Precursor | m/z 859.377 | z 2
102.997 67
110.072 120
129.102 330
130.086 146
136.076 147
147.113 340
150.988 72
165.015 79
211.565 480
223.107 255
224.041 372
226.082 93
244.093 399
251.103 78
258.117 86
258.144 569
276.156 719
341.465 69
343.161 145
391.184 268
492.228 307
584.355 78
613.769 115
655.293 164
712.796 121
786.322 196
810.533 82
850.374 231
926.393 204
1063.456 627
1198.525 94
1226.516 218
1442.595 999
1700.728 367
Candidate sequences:
1) SYNERFEHYTDEK, very strong
Chemical formula: C75H104N20O27 | Bond coverage: 7 of 12 | Source protein: Oxygen-independent coproporphyrinogen-III oxidase-like protein HemZ (hemZ, Q796V8) | Position in protein: 474-486 | Protein's organism: Bacillus subtilis | Neutral mass: 1716.739 Da
Fragment assignments: 110.07 -> Imm-H; 129.10 -> y1-H2O; 130.09 -> y1-NH3; 136.08 -> Imm-Y; 147.11 -> y1; 223.11 -> a2; 226.08 -> internal NE-H2O; 244.09 -> internal NE; 251.10 -> b2; 258.14 -> y2-H2O; 276.16 -> y2; 391.18 -> y3; 492.23 -> y4; 613.77 -> b9 2+; 655.29 -> y5; 712.80 -> b11-H2O 2+; 786.32 -> b12 2+; 850.37 -> prec-H2O 2+; 926.39 -> b7; 1063.46 -> b8; 1198.53 -> a9; 1226.52 -> b9; 1442.60 -> b11

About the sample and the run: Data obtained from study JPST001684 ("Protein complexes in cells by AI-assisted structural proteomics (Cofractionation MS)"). Organism of origin: Bacillus subtilis subsp. subtilis str. 168. Sample details: strain: 168. Peptides were produced with trypsin as the protease. Acquired on Q Exactive.